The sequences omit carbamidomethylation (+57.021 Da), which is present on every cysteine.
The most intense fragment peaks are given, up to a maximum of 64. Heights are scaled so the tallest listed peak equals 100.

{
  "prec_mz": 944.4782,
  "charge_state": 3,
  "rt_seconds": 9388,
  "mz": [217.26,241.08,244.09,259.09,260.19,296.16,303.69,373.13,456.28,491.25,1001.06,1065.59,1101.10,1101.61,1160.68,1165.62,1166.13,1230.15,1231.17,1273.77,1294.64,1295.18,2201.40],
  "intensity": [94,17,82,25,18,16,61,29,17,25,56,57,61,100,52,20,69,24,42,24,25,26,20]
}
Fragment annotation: b2 = 244.09 | b3 = 373.13 | int(TLIQ) = 456.28 | y3 = 491.25 | y17^2 = 1001.06 | y18^2 = 1065.59 | y19^2 = 1101.10 | y19^2 M+1 = 1101.61 | y20^2 = 1165.62 | y21^2 = 1230.15
Leading candidate: NEEEEAELPLFLLTLIQGVSDCRR
Conf.: strong, 90%
Elemental formula: C122H199N33O42S
Precursor mass error: -1.5 ppm
Bonds covered: 7 of 23
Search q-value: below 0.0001
From protein: Transcription antitermination protein NusB (nusB, Q8DSE9)
Precursor neutral mass: 2830.413 Da

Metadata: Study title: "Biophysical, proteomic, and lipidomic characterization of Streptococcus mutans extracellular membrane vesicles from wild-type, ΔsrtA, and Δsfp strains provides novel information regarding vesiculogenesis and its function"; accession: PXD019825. The biological source of the sample is Streptococcus mutans serotype C. Recorded for this sample: material: cytoplasmic membrane; medium: Terleckyj defined medium; genotype: wild type. Enzyme: trypsin. The instrument was Q Exactive HF.